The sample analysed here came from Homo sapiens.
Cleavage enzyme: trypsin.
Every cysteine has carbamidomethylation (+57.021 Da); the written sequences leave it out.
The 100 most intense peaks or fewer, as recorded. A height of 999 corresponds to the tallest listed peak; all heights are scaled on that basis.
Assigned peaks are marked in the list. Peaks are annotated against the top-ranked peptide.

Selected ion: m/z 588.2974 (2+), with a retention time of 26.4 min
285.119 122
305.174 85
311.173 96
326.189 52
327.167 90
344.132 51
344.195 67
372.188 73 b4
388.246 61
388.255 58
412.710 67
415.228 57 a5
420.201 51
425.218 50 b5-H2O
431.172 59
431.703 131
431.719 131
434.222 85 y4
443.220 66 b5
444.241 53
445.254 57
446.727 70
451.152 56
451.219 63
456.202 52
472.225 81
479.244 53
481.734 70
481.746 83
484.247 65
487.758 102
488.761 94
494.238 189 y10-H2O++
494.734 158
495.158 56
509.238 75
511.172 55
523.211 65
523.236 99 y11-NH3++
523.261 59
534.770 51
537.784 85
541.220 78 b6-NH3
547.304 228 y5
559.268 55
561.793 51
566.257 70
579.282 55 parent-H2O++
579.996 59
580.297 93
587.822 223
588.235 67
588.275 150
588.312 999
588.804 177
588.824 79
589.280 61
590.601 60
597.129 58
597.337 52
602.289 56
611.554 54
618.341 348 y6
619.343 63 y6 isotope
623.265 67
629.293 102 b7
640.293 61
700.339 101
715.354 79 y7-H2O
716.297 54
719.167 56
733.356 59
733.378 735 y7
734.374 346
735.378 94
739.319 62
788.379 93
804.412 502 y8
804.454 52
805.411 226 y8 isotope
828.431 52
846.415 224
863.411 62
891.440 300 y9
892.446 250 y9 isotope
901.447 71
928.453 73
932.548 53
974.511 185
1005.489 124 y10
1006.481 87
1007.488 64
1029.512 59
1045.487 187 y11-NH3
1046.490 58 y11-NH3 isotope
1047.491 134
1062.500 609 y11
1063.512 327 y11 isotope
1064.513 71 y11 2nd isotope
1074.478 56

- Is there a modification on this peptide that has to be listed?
  No, none.

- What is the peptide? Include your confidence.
  LGNSADALESAK (99%)

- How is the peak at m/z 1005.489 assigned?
  m/z 1005.489 is labelled y10, which refers to the last 10 residues (NSADALESAK), charge 1+.

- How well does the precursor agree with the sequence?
  The calculated value is m/z 588.2988, and the resulting error is -2.3 ppm.

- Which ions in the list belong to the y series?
  y4, y5, y6, y7, y8, y9, y10 and y11.